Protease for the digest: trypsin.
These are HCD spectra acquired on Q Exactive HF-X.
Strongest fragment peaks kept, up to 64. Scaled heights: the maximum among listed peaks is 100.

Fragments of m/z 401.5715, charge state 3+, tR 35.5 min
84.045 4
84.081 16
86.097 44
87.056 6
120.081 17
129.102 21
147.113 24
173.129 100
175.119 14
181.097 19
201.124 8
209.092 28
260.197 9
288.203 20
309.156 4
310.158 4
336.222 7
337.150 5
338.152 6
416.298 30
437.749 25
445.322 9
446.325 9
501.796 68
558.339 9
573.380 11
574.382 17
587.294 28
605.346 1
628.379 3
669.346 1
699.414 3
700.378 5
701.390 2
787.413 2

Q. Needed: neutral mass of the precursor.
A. Subtract 1.00728 from the m/z and multiply the result by 3: 1201.693 Da.

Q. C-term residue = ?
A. K, lysine.

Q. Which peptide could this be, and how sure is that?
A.
1. SLFRAPDLRK, 99%

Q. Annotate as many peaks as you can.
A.
173.129 a2
501.796 y8²⁺
86.097 Imm-L/I
416.298 y3
147.113 y1
129.102 y1-H2O
120.081 Imm-F
84.081 Imm-K-NH3
558.339 y9²⁺
201.124 b2
699.414 y6
628.379 y5
787.413 b7

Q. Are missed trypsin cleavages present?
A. 2 missed, following R4 and R9.

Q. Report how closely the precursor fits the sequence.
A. Error -0.4 ppm vs. calculated m/z 401.5717.

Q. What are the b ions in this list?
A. b2 and b7.